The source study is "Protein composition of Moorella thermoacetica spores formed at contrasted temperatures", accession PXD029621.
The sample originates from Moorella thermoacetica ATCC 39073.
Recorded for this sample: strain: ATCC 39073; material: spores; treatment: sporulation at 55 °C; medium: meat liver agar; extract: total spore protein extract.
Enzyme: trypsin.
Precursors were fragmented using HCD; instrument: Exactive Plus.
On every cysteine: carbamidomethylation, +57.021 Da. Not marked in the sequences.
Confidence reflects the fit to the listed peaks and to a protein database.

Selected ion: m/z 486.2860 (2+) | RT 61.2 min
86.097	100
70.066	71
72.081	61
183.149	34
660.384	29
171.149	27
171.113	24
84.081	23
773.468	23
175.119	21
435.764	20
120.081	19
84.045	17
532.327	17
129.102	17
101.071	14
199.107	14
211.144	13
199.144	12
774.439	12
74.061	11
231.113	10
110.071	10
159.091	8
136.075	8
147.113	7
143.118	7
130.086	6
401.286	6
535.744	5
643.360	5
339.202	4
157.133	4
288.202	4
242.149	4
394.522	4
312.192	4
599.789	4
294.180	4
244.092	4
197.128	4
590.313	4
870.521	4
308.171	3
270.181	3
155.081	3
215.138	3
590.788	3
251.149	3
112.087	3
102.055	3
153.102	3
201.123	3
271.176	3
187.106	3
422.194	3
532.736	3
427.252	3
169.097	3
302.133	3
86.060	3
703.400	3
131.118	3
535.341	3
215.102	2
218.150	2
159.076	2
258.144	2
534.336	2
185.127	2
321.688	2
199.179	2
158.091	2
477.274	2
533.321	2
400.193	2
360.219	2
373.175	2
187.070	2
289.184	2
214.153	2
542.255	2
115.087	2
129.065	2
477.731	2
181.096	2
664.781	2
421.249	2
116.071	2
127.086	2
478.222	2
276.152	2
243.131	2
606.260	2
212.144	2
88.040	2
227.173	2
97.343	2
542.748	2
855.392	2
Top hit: TPLQMLLR (very likely, 90%)
Modifications: none | Molecular formula: C43H78N12O11S | Calculated monoisotopic mass: 970.5634 Da | Precursor error: -6.1 ppm | Cleavages seen: 7 of 7 | Precursor neutral mass: 970.557 Da | Stretches of unproven order: none
Identified fragments:
| m/z | ion |
|---|---|
| 70.066 | immonium P |
| 74.061 | a1 |
| 84.045 | immonium Q-NH3 |
| 86.097 | immonium L/I |
| 101.071 | immonium Q |
| 112.087 | immonium R-NH3 |
| 158.091 | y1-NH3 |
| 171.113 | a2 |
| 175.119 | y1 |
| 181.096 | b2-H2O |
| 183.149 | internal PL-CO |
| 199.107 | b2 |
| 199.179 | internal LL-CO |
| 211.144 | internal PL |
| 214.153 | internal LQ-CO |
| 227.173 | internal LL |
| 242.149 | internal LQ |
| 271.176 | y2-NH3 |
| 288.202 | y2 |
| 294.180 | b3-H2O |
| 312.192 | b3 |
| 339.202 | internal PLQ |
| 401.286 | y3 |
| 427.252 | y7-NH3 2+ |
| 435.764 | y7 2+ |
| 532.327 | y4 |
| 643.360 | y5-NH3 |
| 660.384 | y5 |
| 773.468 | y6 |
| 870.521 | y7 |